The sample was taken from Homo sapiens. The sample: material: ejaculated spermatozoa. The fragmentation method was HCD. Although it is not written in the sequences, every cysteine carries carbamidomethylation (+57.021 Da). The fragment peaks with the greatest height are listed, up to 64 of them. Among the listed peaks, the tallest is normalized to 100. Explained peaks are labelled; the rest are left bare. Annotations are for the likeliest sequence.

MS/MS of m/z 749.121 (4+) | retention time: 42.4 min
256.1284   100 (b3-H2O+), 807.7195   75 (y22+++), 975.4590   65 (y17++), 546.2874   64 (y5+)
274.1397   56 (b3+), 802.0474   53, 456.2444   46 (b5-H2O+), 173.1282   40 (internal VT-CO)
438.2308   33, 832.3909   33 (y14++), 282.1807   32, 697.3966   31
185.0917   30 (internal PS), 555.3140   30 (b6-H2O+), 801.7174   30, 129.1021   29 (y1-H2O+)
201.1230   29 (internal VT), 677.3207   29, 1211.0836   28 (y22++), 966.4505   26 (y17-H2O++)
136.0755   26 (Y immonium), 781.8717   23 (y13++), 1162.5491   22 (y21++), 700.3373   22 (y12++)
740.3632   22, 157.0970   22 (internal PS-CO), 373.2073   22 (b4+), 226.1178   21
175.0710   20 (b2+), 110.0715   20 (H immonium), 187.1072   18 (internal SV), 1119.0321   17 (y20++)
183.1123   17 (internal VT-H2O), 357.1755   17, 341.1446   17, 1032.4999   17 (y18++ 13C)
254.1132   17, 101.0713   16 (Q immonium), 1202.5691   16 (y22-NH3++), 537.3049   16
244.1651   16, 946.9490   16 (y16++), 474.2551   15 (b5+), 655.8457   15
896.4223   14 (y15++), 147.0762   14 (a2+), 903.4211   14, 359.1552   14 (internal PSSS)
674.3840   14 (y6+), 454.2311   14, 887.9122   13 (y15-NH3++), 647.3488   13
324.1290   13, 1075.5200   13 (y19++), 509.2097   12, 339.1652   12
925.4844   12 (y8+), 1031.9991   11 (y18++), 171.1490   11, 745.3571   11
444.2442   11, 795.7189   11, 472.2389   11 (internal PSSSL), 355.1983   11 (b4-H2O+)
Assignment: SSVVTVPSSSLGTQTYTCNVNHKPSNTK - very high, 99%
PTMs: only the fixed ones
Theoretical neutral mass: 2992.4560 Da
Intensity explained: 70%
From protein: Immunoglobulin heavy constant gamma 3 (IGHG3, P01860)
Protein positions: 66-93
Species: Homo sapiens
Measured neutral mass: 2992.455 Da
Residues the ladder does not order: T17-V20, N21-H22, P24-K28